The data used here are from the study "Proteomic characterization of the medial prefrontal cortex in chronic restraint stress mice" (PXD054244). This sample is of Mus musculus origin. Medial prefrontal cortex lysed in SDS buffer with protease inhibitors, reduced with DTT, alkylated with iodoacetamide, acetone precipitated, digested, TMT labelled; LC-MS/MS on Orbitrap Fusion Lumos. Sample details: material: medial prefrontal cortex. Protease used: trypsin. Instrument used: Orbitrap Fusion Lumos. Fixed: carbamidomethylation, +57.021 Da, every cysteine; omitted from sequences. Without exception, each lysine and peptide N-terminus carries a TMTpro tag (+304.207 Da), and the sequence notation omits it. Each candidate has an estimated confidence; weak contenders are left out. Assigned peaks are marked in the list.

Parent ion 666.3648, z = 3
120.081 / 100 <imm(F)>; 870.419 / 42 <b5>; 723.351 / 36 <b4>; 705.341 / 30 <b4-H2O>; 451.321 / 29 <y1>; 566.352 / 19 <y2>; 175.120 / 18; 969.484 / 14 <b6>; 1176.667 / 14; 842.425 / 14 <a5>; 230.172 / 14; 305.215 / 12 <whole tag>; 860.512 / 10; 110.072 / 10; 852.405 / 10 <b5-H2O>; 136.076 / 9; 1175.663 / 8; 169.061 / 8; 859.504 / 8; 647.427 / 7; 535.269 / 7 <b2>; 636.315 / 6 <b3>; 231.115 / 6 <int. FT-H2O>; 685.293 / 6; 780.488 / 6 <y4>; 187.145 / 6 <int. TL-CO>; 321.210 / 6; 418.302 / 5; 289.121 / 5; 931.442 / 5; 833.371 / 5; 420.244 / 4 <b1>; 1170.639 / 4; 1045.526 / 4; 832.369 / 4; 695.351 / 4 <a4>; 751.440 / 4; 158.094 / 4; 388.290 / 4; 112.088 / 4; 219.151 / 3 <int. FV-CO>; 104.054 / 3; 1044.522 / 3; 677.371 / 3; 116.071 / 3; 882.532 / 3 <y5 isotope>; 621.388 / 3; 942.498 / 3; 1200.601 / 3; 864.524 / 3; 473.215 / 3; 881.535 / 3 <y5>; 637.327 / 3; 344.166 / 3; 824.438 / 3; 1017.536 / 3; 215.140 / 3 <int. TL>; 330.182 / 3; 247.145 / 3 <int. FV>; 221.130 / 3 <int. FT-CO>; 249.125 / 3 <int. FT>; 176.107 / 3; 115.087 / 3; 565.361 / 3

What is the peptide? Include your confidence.
DDTSFVFTLTDK [confident]

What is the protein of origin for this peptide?
MAP kinase-activating death domain protein (Madd, Q80U28), residues 72 to 83.

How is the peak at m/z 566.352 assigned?
m/z 566.352 corresponds to y2, i.e. the last 2 residues (DK), charge 1+.

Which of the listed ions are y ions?
y1, y2, y4 and y5.